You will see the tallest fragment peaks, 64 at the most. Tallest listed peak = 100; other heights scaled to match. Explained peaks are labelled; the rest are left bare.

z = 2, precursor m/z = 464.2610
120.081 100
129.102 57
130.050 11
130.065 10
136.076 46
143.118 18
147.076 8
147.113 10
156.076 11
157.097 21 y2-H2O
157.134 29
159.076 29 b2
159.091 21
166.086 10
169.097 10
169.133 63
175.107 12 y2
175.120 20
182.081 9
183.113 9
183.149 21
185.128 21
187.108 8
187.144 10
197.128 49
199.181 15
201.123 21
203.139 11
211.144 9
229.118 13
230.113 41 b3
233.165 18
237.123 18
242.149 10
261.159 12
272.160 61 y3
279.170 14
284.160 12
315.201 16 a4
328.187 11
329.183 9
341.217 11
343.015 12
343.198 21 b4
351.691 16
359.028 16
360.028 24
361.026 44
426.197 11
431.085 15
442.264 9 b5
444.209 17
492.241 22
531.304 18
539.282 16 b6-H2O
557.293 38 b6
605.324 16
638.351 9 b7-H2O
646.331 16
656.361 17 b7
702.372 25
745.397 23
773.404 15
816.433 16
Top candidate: TGAIVDVPVG - high
Mods: none
Precursor mass error: +0.2 ppm
Explained intensity: 22%
Bond coverage: 7 of 9
From protein: ATP synthase F(1) complex subunit alpha, mitochondrial (Atp5f1a, Q03265)
Residues: 134-143
Termini: one end was not made by the enzyme
Stretches of unproven order: T1-G2, V9-G10

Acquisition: Biological source: Mus musculus. Sample details: material: kidney mitochondrial membranes; genotype: Ndufs4 knockout (-/-); health: Leigh syndrome model; time: age 4-5 weeks. Protein cleavage by trypsin. Acquired on Q Exactive HF with HCD.